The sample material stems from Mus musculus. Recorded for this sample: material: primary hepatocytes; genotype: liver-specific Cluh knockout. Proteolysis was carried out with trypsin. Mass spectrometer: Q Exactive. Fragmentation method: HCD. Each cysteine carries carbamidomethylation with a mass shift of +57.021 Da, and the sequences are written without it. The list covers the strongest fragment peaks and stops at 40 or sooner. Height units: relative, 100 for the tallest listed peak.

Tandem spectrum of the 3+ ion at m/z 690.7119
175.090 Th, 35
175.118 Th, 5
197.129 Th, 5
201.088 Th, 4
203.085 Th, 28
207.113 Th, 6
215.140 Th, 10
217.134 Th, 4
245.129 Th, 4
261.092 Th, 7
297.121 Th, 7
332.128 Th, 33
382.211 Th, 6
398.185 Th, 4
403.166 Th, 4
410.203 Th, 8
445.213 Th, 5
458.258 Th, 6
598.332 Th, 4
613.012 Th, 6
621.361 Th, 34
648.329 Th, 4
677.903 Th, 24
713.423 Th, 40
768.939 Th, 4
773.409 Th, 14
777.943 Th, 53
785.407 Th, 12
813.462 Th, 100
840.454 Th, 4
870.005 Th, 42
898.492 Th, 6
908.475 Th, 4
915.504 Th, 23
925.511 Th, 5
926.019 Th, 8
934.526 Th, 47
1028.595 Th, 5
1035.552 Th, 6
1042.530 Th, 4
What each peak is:
a2	175.09
y1	175.12
AE internal	201.09
b2	203.09
ME internal	261.09
b3	332.13
b4	445.21
y7²⁺	458.26
y10²⁺	621.36
y11²⁺	677.90
y12²⁺	713.42
y13-H2O²⁺	768.94
y13²⁺	777.94
y14²⁺	813.46
y15²⁺	870.01
y7	915.50
y16-NH3²⁺	926.02
y16²⁺	934.53
y8	1028.60
b10	1042.53
Leading candidate: AMEIAEALGRIPQTVLW[+15.9949]R
Match confidence: 60%
Could also be: AMEIAEALGRIP[+15.9949]QTVLWR (10%)
Same sequence; the site is what is uncertain.
Precursor neutral mass: 2069.114 Da